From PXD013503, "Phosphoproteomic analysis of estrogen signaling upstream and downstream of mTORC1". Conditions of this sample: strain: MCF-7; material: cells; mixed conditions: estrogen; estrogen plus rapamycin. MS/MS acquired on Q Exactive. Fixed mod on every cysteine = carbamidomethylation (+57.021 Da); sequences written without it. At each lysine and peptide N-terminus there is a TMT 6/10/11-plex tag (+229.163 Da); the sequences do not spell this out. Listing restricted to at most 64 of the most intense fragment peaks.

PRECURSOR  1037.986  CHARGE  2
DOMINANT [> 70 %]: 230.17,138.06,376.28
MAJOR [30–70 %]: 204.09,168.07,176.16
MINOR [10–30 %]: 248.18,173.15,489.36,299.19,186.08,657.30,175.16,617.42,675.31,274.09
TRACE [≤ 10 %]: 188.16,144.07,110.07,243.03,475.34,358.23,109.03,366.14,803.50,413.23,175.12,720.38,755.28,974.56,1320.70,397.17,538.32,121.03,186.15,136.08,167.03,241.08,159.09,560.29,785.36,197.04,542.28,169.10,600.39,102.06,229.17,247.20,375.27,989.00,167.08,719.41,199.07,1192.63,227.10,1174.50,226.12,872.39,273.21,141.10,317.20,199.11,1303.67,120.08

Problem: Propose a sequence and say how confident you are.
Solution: S[+79.9663]NEDQSMGNWQIK
Match probability: 99%

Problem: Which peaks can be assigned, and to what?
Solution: 102.06 is immonium E, 159.09 is immonium W, 230.17 is tag ion, 376.28 is y1, 397.17 is b1, 413.23 is b2-H3PO4, 489.36 is y2, 542.28 is b3-H3PO4, 600.39 is y3-NH3, 617.42 is y3, 657.30 is b4-H3PO4, 755.28 is b4, 785.36 is b5-H3PO4, 803.50 is y4, 872.39 is b6-H3PO4, 974.56 is y6, 989.00 is precursor-H3PO4^2+, 1174.50 is b9-H3PO4, 1192.63 is y8, 1303.67 is y9-NH3, 1320.70 is y9

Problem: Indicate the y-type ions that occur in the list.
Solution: y1, y2, y3, y4, y6, y8 and y9.

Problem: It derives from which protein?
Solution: Prelamin-A/C (LMNA, P02545), residues 458 to 470.

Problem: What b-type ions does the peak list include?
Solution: b1 and b4.